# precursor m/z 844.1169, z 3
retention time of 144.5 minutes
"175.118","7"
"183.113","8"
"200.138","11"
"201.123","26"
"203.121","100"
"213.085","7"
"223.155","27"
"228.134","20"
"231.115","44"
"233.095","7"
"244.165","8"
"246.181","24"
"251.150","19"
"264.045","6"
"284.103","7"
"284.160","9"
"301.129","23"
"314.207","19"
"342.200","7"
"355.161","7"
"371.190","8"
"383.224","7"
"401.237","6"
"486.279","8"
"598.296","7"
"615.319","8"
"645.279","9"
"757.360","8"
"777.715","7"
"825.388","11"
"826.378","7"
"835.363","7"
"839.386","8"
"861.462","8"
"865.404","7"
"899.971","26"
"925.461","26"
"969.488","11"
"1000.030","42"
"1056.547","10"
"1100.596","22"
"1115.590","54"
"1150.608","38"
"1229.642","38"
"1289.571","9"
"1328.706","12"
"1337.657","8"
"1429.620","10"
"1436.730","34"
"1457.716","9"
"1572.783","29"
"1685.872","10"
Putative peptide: VMTSISILLDEVNPEEKKEEVK [very likely]
Modified residues: none; Chemical formula: C110H188N26O39S; Calculated mass: 2529.3248 Da; Intensity explained: 56%; Cleavages seen: 9 of 21; Species: Saccharomyces cerevisiae
Peaks accounted for: a2 203.12, y9 1115.59, b2 231.12, y17^2+ 1000.03, y20^2+ 1150.61, y10 1229.64, y13 1572.78, int(SI) 201.12, y15^2+ 899.97, y2 246.18, int(ISI) 314.21, y11 1328.71, y14 1685.87, int(SI-H2O) 183.11, y10^2+ 615.32, int(LLD) 342.20, int(MT) 233.10, int(SISI) 401.24

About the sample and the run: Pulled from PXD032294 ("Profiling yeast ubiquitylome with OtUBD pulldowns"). The material is from Saccharomyces cerevisiae. Sample details: material: whole cell lysate, affinity pulldown eluate; medium: YPD; time: mid-exponential phase. enzyme=trypsin. Instrument for these spectra: Q Exactive.